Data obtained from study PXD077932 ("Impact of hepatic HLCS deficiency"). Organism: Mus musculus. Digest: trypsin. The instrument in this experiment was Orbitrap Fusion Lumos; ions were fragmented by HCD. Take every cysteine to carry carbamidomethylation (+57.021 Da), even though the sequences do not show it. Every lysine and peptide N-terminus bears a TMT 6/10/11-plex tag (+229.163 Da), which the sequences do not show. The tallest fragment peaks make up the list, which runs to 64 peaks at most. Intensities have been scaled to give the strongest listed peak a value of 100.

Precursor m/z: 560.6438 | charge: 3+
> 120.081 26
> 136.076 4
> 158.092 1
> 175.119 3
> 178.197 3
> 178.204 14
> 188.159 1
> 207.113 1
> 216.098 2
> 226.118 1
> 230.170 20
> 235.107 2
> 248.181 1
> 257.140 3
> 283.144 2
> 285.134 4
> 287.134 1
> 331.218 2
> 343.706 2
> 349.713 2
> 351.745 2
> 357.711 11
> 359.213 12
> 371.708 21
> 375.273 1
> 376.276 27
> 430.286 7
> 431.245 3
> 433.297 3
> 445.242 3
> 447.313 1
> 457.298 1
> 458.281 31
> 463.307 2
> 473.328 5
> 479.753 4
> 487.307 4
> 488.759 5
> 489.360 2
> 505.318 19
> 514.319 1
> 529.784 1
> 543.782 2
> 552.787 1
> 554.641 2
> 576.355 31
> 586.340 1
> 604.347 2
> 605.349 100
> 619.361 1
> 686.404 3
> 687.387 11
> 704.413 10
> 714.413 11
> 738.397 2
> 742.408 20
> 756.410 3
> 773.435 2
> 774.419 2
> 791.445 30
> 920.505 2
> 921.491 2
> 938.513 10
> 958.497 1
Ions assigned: 376.276 [y1] | 505.318 [y2] | 576.355 [y3] | 704.413 [y4] | 791.445 [y5] | 938.513 [y6] | 359.213 [b1] | 458.281 [b2] | 605.349 [b3] | 742.408 [b4] | 371.708 [b4++] | 445.242 [b5++] | 488.759 [b6++] | 552.787 [b7++] | 487.307 [y2-H2O] | 686.404 [y4-H2O] | 687.387 [y4-NH3] | 343.706 [y4-H2O++] | 773.435 [y5-H2O] | 774.419 [y5-NH3] | 920.505 [y6-H2O] | 921.491 [y6-NH3] | 958.497 [b6-H2O] | 479.753 [b6-H2O++] | 543.782 [b7-H2O++] | 331.218 [a1] | 430.286 [a2] | 714.413 [a4] | 554.641 [precursor-H2O+++] | 207.113 [internal FS-CO] | 216.098 [internal SQ] | 235.107 [internal FS] | 257.140 [internal FH-CO] | 285.134 [internal FH] | 287.134 [internal SQA] | 120.081 [immonium F] | 230.170 [tag ion]
Assignment: EVFHFSQAEK (confidence 99%)
Mods: only the fixed ones
Chemical formula: C72[13C]8H120N16[15N]2O21
Monoisotopic mass: 1678.9085 Da
Precursor mass error: +0.7 ppm
Intensity explained: 85%
Bonds covered: 9 of 9
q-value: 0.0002